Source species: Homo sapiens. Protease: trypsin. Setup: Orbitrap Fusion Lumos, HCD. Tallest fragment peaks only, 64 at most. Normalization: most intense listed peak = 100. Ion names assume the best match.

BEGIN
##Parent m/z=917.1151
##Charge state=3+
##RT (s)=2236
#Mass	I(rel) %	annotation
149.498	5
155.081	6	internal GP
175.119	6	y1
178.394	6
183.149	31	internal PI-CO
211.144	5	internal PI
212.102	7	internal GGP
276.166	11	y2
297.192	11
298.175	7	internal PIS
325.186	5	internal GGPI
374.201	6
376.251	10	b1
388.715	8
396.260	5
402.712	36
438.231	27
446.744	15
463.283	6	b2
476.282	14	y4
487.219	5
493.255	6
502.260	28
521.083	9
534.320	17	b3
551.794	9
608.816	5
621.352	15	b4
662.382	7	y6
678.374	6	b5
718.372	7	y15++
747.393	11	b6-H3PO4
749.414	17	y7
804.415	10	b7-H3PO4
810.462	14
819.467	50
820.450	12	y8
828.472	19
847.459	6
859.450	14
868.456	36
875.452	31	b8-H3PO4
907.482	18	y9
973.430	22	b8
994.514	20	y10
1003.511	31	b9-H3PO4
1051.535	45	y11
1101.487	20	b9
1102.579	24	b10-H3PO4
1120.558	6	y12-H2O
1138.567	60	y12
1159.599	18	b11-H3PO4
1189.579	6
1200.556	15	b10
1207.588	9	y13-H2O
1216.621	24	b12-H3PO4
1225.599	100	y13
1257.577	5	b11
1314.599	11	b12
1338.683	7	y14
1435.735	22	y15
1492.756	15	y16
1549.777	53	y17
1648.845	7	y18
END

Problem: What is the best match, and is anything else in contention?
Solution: [TMTpro]-ASASGS[Phospho]GAQVGGPISSGSSASSVTVTR
Conf.: very high
Close rivals: none

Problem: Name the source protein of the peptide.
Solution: Prelamin-A/C (LMNA, P02545), residues 598 to 624.